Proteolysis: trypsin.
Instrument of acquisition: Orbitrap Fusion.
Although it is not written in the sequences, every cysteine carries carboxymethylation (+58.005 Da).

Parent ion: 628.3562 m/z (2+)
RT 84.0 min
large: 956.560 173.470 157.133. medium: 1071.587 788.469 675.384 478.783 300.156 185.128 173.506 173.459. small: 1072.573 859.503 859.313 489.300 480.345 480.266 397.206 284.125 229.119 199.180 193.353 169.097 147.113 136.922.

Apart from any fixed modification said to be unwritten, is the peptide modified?
Negative.

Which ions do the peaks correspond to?
m/z 147.113: y1
m/z 489.300: y4
m/z 675.384: y5
m/z 788.469: y6
m/z 859.503: y7
m/z 956.560: y8
m/z 478.783: y8^2
m/z 1071.587: y9
m/z 185.128: b2
m/z 300.156: b3
m/z 397.206: b4
m/z 157.133: a2
m/z 169.097: internal PA
m/z 229.119: internal LD
m/z 284.125: internal DPA

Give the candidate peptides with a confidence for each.
ALDPALWTIQK, 99%